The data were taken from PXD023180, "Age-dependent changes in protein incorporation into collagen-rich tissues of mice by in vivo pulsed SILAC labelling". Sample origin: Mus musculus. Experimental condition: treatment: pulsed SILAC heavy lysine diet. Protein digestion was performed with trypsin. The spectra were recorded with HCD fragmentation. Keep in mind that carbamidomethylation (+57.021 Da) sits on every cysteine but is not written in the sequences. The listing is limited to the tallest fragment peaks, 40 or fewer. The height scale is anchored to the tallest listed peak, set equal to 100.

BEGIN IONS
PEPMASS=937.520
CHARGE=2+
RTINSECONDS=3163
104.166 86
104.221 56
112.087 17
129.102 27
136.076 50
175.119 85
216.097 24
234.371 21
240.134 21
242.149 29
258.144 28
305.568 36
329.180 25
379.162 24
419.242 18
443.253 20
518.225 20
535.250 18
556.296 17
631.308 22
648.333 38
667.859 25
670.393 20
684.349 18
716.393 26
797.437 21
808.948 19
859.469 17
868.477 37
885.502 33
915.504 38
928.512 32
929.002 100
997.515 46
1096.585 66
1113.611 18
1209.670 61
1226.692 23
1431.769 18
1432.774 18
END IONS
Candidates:
1. GVTYNIIVEALQNQRR | fairly confident, 90%
Monoisotopic mass: 1873.0170 Da | Bond coverage: 7 of 15 | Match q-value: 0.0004 | Protein's organism: Mus musculus | Stretches of unproven order: G1-V2, Y4-N5, V8-E9, A10-R15
Fragment assignments:
p-NH3++	929.002
y1	175.119
y9-NH3	1096.585
y10-NH3	1209.670
imm(Y)	136.076
y8-NH3	997.515
b6	648.333
y7-NH3	868.477
y7	885.502
p-H2O++	928.512
int. LQ	242.149
b3	258.144
a2	129.102
int. TYN	379.162
y10	1226.692
b6-NH3	631.308
y6-NH3	797.437
b3-H2O	240.134
y11++	670.393
b5-NH3	518.225
y13++	808.948
y9	1113.611
b5	535.250
y5-NH3	684.349
imm(R-NH3)	112.087
y4-NH3	556.296
y14++	859.469